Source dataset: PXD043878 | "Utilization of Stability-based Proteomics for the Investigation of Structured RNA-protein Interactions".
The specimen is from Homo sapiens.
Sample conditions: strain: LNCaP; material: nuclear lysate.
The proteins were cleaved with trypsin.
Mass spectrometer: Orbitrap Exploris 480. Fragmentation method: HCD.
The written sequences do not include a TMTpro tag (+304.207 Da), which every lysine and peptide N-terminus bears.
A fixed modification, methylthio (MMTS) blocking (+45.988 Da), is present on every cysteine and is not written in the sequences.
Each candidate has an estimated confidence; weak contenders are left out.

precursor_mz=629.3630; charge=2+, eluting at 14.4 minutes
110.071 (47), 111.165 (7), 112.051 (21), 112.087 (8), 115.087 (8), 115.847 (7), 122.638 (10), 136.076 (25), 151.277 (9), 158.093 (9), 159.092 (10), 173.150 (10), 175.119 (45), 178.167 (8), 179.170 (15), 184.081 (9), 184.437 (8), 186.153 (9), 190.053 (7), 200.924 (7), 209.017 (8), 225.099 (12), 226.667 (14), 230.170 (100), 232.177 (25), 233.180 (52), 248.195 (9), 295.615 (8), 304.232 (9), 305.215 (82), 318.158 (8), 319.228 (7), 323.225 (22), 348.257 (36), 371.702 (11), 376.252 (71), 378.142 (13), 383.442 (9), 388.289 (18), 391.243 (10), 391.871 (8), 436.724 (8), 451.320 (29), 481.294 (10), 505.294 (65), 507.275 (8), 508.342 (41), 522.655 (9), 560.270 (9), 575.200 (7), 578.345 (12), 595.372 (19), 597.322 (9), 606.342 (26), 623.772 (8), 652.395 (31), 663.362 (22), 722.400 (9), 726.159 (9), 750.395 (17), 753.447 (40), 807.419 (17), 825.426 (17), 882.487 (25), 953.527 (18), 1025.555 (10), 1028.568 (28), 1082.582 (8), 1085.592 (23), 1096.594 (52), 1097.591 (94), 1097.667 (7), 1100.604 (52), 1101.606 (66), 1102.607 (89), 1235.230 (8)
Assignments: 451.320 (y1), 508.342 (y2), 595.372 (y3), 652.395 (y4), 753.447 (y5), 882.487 (y6), 376.252 (b1), 505.294 (b2), 606.342 (b3), 663.362 (b4), 750.395 (b5), 807.419 (b6), 348.257 (a1), 578.345 (a3), 722.400 (a5), 305.215 (intact tag)
Leading candidate: AETGSGK
Estimated confidence: 99%
Modifications: only the fixed ones
Elemental formula: C41[13C]14H94N10[15N]4O18
Monoisotopic mass: 1256.7222 Da
Cleavages seen: 6 of 6
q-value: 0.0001